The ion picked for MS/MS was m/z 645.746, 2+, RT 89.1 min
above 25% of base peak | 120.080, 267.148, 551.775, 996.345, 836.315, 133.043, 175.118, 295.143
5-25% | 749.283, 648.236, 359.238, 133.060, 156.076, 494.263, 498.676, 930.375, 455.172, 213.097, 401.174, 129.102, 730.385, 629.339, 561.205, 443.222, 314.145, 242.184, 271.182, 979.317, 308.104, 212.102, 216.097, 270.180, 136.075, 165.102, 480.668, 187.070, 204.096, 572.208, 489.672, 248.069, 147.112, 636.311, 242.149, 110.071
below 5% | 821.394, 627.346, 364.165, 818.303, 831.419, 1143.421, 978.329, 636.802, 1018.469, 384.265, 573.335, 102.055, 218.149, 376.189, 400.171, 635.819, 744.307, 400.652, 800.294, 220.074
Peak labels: 110.071 (immonium H) | 120.080 (immonium F) | 133.043 (immonium C(cam)) | 156.076 (y1) | 213.097 (y2) | 220.074 (int(C[Carbamidomethyl]S-CO)) | 248.069 (int(C[Carbamidomethyl]S)) | 267.148 (a2) | 295.143 (b2) | 308.104 (int(FC[Carbamidomethyl])) | 314.145 (y3) | 401.174 (y4) | 455.172 (b3) | 489.672 (y9-H2O²⁺) | 498.676 (y9²⁺) | 561.205 (y5) | 572.208 (y10²⁺) | 648.236 (y6) | 749.283 (y7) | 818.303 (y8-H2O) | 836.315 (y8) | 978.329 (y9-H2O) | 996.345 (y9) | 1143.421 (y10)
Top candidate: FFC[Carbamidomethyl]STSC[Carbamidomethyl]STGH
Posterior probability: 99%
Runners-up: none
Elemental formula: C53H75N15O19S2; Theoretical neutral mass: 1289.4805 Da; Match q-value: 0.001

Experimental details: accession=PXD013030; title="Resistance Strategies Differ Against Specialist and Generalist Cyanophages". Recorded for this sample: organism: Synechococcus; treatment: cyanophage infection. Peptides were produced with trypsin as the protease. Fragmentation: HCD; instrument: Q Exactive.